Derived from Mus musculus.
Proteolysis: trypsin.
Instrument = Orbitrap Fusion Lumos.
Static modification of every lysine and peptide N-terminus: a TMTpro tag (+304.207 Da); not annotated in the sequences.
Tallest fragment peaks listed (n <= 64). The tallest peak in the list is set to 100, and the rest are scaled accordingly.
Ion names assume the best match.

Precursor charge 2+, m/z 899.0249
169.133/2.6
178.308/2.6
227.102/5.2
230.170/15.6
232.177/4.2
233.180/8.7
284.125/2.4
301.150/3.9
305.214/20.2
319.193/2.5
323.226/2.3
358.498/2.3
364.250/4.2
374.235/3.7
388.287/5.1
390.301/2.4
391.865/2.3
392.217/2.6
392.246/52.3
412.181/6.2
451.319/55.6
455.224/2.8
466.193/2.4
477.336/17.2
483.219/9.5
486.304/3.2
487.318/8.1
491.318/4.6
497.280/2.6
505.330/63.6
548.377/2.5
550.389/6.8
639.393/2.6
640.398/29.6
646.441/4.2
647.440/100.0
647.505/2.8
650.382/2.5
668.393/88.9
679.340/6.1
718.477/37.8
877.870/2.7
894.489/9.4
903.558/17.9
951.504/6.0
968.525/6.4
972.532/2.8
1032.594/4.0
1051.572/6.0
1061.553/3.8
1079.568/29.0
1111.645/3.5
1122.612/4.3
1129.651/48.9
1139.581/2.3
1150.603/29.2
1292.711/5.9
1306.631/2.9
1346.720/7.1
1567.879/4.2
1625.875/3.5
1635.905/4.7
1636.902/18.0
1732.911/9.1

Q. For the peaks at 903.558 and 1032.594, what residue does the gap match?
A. Gap of 129.036 observed, consistent with residue mass 129.043 for glutamate (E).

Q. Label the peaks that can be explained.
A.
647.44	y3
668.39	b3
505.33	b2
451.32	y1
392.25	b1
1129.65	y8
718.48	y4
640.40	a3
1150.60	b8
1079.57	b7
305.21	cleaved tag
903.56	y6
477.34	a2
483.22	internal-PEGQA
894.49	b5
487.32	b2-H2O
1346.72	b10
550.39	y2
412.18	internal-PEGQ
1051.57	a7
951.50	b6
1292.71	y9
227.10	internal-PE
1122.61	a8
364.25	a1
1032.59	y7
1061.55	b7-H2O
1111.65	y8-H2O
650.38	b3-H2O
284.13	internal-PEG

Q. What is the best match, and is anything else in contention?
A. {"SLYPEGQAPVK": "secure"}

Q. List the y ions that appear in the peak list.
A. y1, y2, y3, y4, y6, y7, y8 and y9.

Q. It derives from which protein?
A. Transgelin-2 (Tagln2, Q9WVA4), residues 68 to 78.

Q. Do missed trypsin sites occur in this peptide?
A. No site was missed.